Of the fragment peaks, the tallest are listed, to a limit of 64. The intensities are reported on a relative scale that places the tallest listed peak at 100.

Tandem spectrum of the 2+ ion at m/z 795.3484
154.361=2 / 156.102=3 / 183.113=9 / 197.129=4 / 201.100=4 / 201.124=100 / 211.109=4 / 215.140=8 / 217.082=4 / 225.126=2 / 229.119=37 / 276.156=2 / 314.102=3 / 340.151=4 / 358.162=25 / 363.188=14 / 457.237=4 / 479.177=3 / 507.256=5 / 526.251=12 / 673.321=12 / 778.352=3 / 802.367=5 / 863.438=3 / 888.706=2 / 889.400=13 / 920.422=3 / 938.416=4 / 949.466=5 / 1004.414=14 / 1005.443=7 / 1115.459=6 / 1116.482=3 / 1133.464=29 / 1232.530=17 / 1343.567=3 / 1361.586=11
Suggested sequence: DIEVEDSEFYSEK (99%)
PTMs: none
Chemical formula: C69H100N14O29
Monoisotopic mass: 1588.6781 Da
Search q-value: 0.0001
Precursor neutral mass: 1588.682 Da
Peak labels: a2 201.124, b2-H2O 211.109, int. SE 217.082, b2 229.119, y2 276.156, b3-H2O 340.151, b3 358.162, y3 363.188, b4 457.237, int. DSEF 479.177, y4 526.251, y5 673.321, y6 802.367, y7 889.400, y8 1004.414, y9-H2O 1115.459, y9 1133.464, y10 1232.530, y11-H2O 1343.567, y11 1361.586

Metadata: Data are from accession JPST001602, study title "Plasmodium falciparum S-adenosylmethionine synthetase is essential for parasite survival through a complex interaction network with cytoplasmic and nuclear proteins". Sample conditions: organism: Plasmodium falciparum; strain: NF54; extract: streptavidin pull-down of biotinylated proteins; method: nanoLC-MS/MS Orbitrap Exploris 480 DDA positive mode. Enzyme: trypsin. The fragmentation method was HCD.